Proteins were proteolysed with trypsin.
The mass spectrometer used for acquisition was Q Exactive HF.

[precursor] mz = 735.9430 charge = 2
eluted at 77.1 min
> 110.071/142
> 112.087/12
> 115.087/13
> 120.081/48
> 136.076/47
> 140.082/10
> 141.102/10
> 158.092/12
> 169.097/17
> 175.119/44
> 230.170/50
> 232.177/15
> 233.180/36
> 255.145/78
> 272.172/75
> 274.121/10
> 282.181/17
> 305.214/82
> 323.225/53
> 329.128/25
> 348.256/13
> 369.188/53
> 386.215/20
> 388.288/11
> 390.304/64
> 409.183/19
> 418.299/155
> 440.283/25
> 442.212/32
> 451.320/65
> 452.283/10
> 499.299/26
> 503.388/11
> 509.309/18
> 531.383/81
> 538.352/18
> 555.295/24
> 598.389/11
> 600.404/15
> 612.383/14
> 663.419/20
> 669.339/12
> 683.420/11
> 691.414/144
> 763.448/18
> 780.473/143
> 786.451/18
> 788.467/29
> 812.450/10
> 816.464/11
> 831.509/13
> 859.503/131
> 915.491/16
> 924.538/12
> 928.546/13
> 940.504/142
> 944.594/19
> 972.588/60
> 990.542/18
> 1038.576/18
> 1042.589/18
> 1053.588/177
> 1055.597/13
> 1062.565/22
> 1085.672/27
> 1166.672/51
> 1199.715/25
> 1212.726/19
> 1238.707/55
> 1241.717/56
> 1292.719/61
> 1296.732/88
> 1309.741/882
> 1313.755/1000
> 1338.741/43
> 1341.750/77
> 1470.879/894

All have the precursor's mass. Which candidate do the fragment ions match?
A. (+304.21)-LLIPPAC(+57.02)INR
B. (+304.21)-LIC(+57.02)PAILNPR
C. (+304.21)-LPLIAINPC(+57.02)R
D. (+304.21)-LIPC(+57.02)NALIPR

Choice B ((+304.21)-LIC(+57.02)PAILNPR).

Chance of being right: 99%
Interpreted peaks: precursor = 1470.879, y9 = 1053.588, b1 = 418.299, b3 = 691.414, y7 = 780.473, y8 = 940.504, b5 = 859.503, tag ion = 305.214, b2 = 531.383, y2-NH3 = 255.145, y2 = 272.172, a1 = 390.304, b6 = 972.588, y3-NH3 = 369.188, y1 = 175.119, internal IC(+57.02)PA = 442.212, b4 = 788.467, b7 = 1085.672, y4 = 499.299, internal C(+57.02)PA = 329.128, b8 = 1199.715, y3 = 386.215, a3 = 663.419, a6 = 944.594, y7-NH3 = 763.448, internal PAILN = 509.309, internal PAI = 282.181, y5 = 612.383, a5 = 831.509, Imm-R-NH3 = 112.087, y1-NH3 = 158.092, a2 = 503.388, y6 = 683.420